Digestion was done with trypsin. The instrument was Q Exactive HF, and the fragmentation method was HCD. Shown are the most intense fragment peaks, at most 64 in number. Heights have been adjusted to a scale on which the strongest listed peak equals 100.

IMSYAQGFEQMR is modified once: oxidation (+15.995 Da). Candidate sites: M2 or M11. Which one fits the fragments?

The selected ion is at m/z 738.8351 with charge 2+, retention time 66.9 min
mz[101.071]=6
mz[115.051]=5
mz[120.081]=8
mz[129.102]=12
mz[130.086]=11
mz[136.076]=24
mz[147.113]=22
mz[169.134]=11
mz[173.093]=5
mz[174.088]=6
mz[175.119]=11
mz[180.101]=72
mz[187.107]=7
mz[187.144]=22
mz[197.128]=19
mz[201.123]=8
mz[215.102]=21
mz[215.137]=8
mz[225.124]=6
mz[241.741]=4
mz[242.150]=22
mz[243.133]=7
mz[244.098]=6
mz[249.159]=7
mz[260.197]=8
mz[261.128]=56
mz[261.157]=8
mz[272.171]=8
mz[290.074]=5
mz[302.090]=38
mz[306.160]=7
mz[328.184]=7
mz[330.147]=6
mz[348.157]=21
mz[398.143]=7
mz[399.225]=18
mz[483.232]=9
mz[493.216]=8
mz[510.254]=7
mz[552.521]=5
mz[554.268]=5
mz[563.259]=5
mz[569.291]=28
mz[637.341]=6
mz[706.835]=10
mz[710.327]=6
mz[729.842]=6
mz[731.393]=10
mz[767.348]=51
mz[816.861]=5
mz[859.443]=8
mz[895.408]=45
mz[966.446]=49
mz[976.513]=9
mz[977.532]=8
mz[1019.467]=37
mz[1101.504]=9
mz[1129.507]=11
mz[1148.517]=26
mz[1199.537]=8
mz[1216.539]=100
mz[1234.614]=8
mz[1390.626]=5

The location is M2: IM[Oxidation]SYAQGFEQMR. Checked against b2 at 261.128, b7 at 767.348 and y10 at 1216.539: M2 fits, no fit for M11.

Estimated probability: 99%
Assignments: 101.071 is Q immonium, 120.081 is F immonium, 136.076 is Y immonium, 175.119 is y1, 197.128 is b2-CH4SO, 261.128 is b2, 306.160 is y2, 330.147 is b3-H2O, 348.157 is b3, 493.216 is b4-H2O, 563.259 is y4, 706.835 is precursor-CH4SO++, 710.327 is b6, 767.348 is b7, 895.408 is y7, 966.446 is y8, 1129.507 is y9, 1216.539 is y10